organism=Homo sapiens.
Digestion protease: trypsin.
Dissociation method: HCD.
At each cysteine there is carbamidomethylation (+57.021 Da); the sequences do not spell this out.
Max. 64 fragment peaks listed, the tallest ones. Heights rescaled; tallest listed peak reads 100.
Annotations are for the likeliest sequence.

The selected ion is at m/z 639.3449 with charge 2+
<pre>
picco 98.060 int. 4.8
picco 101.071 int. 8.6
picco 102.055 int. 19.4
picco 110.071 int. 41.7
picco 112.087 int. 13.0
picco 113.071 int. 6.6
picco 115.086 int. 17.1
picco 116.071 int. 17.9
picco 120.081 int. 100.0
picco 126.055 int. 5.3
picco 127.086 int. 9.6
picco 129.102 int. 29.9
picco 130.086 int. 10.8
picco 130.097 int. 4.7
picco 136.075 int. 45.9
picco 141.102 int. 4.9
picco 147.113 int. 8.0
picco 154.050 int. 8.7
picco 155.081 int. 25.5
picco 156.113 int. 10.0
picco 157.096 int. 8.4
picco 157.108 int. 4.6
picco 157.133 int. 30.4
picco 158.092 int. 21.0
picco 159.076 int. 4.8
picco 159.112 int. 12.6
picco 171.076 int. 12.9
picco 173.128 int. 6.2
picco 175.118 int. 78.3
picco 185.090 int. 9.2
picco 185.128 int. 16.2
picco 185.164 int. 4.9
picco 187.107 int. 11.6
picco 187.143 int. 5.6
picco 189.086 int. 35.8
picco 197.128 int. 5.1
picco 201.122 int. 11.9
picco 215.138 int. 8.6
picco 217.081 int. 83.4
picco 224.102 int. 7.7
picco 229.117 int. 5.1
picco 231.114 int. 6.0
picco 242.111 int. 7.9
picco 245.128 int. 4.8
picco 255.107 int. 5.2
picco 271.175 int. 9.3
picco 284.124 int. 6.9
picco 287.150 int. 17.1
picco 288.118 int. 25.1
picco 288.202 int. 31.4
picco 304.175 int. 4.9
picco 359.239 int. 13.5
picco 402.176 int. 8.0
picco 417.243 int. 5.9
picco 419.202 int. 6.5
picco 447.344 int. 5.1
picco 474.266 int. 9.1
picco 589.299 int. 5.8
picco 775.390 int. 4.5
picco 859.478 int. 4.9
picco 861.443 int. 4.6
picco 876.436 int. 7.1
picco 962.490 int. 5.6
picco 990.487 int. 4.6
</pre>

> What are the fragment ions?
120.081  imm F
175.118  y1
288.202  y2
158.092  y1-NH3
102.055  imm E
287.150  b2-NH3
112.087  imm R-NH3
271.175  y2-NH3
402.176  b3-NH3
419.202  b3
417.243  y3
962.490  a8
304.175  b2
859.478  y7
157.108  y1-H2O
861.443  b7
990.487  b8

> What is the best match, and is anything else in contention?
1. FRDLTVEELR 99%

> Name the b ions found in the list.
b2, b3, b7 and b8.

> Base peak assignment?
The peak at m/z 120.081 is imm F: the immonium ion of phenylalanine.